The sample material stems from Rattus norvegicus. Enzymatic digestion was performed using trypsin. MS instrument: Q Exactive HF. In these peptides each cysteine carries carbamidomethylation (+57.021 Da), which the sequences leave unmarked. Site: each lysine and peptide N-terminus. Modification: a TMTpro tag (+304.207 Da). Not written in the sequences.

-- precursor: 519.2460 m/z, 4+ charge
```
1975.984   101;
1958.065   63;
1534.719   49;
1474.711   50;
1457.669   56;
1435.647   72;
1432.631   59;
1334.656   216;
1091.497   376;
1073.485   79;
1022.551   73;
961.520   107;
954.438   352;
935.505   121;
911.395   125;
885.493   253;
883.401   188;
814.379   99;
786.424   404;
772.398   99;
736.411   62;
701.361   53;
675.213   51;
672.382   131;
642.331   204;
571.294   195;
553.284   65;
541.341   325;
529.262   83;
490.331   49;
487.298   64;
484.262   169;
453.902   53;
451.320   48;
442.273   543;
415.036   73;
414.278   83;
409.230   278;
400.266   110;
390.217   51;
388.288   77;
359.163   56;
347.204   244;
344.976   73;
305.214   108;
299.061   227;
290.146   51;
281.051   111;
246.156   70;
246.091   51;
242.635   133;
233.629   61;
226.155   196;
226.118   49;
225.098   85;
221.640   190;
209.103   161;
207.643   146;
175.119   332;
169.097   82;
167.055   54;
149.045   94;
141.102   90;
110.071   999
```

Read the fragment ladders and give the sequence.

The precursor at m/z 519.2460 with charge 4+ has a neutral mass of 2072.955 Da.

y ladder, read from the C-terminal end, beginning with water plus a proton (19.018):
y1 175.119: +156.101 = R
y2 246.156: +71.037 = A
y3 347.204: +101.048 = T
y4 484.262: +137.058 = H
y5 571.294: +87.032 = S
y6 642.331: +71.037 = A
y8 814.379: +172.048 = possibly D + G (order not shown)
Remaining mass between the last y ion and MH+: 1259.58 = a stretch that the mass alone does not identify

Series: b; read from: N-terminus; start: a proton (1.007):
b1 442.273: +441.266 = H with the terminal +304.21
b2 541.341: +99.068 = V
b3 672.382: +131.041 = M
b4 786.424: +114.042 = N
b5 885.493: +99.069 = V
b6 1022.551: +137.058 = H
b? 1432.631: +410.080 = a stretch that the mass alone does not identify

From b 1022.551, y 814.379 and the neutral mass: 238.04 = a stretch that the mass alone does not identify

Reading, N- to C-terminus: HVMNVH<gap 238.04><gap 172.048>ASHTAR (unresolved stretches are given as masses).

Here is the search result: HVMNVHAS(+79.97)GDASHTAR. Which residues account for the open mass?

AS(+79.97) weighs 238.035, for the gap of 238.04.
GD weighs 172.048, for the gap of 172.048.
Its calculated mass is 2072.954 Da, and the precursor gives 2072.955.

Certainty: 99%
Identified fragments: 110.071 H immonium; 175.119 y1; 209.103 HA internal; 221.640 b1++; 225.098 SH internal; 233.629 y4-H2O++; 242.635 y4++; 246.091 MN internal; 246.156 y2; 305.214 cleaved tag; 347.204 y3; 414.278 a1; 442.273 b1; 484.262 y4; 541.341 b2; 553.284 y5-H2O; 571.294 y5; 642.331 y6; 672.382 b3; 786.424 b4; 814.379 y8; 883.401 y9-H3PO4; 885.493 b5; 954.438 y10-H3PO4; 1022.551 b6; 1091.497 y11-H3PO4; 1334.656 b10-H3PO4; 1432.631 b10; 1435.647 y14-H3PO4; 1534.719 y15-H3PO4